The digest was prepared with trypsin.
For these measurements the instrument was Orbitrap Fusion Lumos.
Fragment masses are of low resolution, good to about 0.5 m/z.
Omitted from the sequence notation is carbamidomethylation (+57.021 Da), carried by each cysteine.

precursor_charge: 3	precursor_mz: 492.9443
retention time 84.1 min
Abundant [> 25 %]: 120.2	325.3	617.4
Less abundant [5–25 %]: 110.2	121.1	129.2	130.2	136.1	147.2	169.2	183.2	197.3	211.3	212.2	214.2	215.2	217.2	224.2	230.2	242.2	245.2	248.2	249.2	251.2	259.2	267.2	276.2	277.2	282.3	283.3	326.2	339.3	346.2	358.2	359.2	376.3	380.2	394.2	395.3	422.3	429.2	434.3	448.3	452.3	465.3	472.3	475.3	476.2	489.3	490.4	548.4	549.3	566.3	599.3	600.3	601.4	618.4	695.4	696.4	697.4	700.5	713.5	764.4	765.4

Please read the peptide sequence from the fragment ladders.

A neutral mass of 1475.811 Da follows from the precursor at m/z 492.9443 with charge 3+.

y ladder, read from the C-terminal end, beginning with water plus a proton (19.018):
y1 147.2: +128.2 = K/Q
y2 248.2: +101.0 = T
y3 376.3: +128.1 = K/Q
y4 489.3: +113.0 = L/I
y5 617.4: +128.1 = K/Q
y6 764.4: +147.0 = F
Subtract the last y ion from the whole peptide (MH+): 712.4 = unidentified residues

Starting from a proton (1.007), the b series reads from the N-terminus:
b2 242.2: +241.2 = a gap (could be K/Q + L/I, in either order)
b3 339.3: +97.1 = P
b4 452.3: +113.0 = L/I
b5 566.3: +114.0 = N
b6 713.5: +147.2 = F

Combined: [241.2]PLNFF(K/Q)L(K/Q)T(K/Q). These steps give only the mass of each gap. Mass does not tell L from I, so L stands for either.

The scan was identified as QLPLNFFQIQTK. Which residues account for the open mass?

- QL: calculated 241.143, observed 241.2
Total: 1475.814 Da calculated, 1475.811 Da from the precursor.

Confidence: firm, 99%
Peak identities: y1 147.2, y2 248.2, y3 376.3, y4 489.3, y4^2+ 245.2, y5 617.4, y6 764.4, b2 242.2, b3 339.3, b4 452.3, b5 566.3, b6 713.5, y2-H2O 230.2, y3-H2O 358.2, y3-NH3 359.2, y4-NH3 472.3, y5-H2O 599.3, y5-NH3 600.3, b2-H2O 224.2, b4-H2O 434.3, b5-H2O 548.4, b6-H2O 695.4, b6-NH3 696.4, a2 214.2, imm F 120.2, y4 isotope 490.4, y5-NH3 isotope 601.4, b6-NH3 isotope 697.4, y6 isotope 765.4